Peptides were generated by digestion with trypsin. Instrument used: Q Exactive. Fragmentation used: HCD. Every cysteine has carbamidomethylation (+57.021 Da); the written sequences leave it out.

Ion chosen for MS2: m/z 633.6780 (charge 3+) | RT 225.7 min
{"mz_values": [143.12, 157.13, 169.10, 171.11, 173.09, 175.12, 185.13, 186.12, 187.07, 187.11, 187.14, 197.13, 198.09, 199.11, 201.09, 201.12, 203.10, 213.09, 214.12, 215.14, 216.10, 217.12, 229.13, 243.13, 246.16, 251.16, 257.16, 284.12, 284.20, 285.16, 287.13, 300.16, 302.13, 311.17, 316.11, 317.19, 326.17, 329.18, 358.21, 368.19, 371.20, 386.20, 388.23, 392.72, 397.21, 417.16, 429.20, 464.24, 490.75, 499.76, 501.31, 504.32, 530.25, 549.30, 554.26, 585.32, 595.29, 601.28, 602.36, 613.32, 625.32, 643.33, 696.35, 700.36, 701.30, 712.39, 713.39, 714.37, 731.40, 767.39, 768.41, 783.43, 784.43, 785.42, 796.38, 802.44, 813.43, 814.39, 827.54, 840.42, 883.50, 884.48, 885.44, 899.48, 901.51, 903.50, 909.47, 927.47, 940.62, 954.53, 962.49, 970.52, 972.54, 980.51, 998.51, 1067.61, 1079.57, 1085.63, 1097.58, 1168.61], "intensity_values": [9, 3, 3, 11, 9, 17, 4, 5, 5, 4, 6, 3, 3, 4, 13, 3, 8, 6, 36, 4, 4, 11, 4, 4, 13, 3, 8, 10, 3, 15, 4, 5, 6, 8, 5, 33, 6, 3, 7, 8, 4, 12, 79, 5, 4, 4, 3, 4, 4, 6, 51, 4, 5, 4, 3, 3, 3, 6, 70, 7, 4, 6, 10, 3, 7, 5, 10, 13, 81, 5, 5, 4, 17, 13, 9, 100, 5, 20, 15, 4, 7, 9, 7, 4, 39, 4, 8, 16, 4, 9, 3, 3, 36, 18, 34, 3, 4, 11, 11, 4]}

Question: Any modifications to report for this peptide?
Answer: None.

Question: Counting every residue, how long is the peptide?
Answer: Its length is 20 residues.

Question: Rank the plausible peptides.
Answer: GGVATGEELLAVAETLAAAR
Certainty: 99%
Next best: none

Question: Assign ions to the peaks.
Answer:
175.12: y1
246.16: y2
317.19: y3
388.23: y4
501.31: y5
251.16: y5++
602.36: y6
731.40: y7
802.44: y8
901.51: y9
972.54: y10
1085.63: y11
214.12: b3
285.16: b4
386.20: b5
701.30: b8
814.39: b9
998.51: b11
1097.58: b12
229.13: y2-NH3
371.20: y4-NH3
713.39: y7-H2O
714.37: y7-NH3
784.43: y8-H2O
785.42: y8-NH3
392.72: y8-H2O++
883.50: y9-H2O
884.48: y9-NH3
954.53: y10-H2O
1067.61: y11-H2O
368.19: b5-H2O
554.26: b7-H2O
796.38: b9-H2O
909.47: b10-H2O
980.51: b11-H2O
1079.57: b12-H2O
186.12: a3
257.16: a4
358.21: a5
970.52: a11
143.12: int(VA-CO)
157.13: int(LA-CO)
171.11: int(VA)
173.09: int(AT)
185.13: int(LA)
187.07: int(GE)
187.14: int(TL-CO)
197.13: int(TL-H2O)
201.09: int(AE)
215.14: int(TL)
243.13: int(EL)
284.12: int(AET-H2O)
284.20: int(LAV)
302.13: int(AET)
316.11: int(GEE)
329.18: int(GVAT)
417.16: int(TGEE)
429.20: int(GEEL)

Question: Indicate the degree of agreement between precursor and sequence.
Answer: Taking 633.6776 as the calculated m/z, the error equals +0.7 ppm.

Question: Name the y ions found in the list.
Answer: y1, y2, y3, y4, y5, y6, y7, y8, y9, y10 and y11.

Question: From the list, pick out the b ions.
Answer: b3, b4, b5, b8, b9, b11 and b12.